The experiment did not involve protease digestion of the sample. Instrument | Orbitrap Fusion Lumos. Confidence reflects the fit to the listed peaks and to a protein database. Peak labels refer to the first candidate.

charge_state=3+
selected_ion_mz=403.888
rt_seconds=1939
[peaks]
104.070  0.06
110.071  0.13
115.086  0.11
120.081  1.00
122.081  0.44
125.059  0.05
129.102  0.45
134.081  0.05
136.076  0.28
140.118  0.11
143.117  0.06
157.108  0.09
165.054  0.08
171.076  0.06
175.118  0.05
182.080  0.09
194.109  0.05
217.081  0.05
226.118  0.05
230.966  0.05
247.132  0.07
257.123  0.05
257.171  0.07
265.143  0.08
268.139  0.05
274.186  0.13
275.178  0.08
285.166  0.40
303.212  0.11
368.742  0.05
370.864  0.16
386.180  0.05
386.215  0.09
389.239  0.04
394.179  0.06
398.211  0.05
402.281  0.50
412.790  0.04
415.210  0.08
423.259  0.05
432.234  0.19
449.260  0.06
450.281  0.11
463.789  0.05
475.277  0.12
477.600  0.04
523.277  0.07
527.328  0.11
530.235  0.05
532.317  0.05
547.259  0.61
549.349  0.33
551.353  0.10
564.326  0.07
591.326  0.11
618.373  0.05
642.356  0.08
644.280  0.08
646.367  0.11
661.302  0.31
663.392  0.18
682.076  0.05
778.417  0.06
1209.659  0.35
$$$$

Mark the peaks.
ion	m/z
imm(F)	120.081
b4	547.259
y3	402.281
b2	285.166
y4	549.349
b5	661.302
b3	432.234
y5	663.392
y2	274.186
y5-17	646.367
y4^2+	275.178
b3-17	415.210
b5-17	644.280
a2	257.171
y6	778.417
b2-17	268.139
precursor-17^3+	398.211
b2-18^2+	134.081
b4-17	530.235
y4-17	532.317

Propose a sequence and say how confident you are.
  RQFDNFKRV (99%)

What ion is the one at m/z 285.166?
m/z 285.166, ion b2, the first 2 residues (RQ), charge 1+.

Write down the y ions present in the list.
y2, y3, y4, y5 and y6.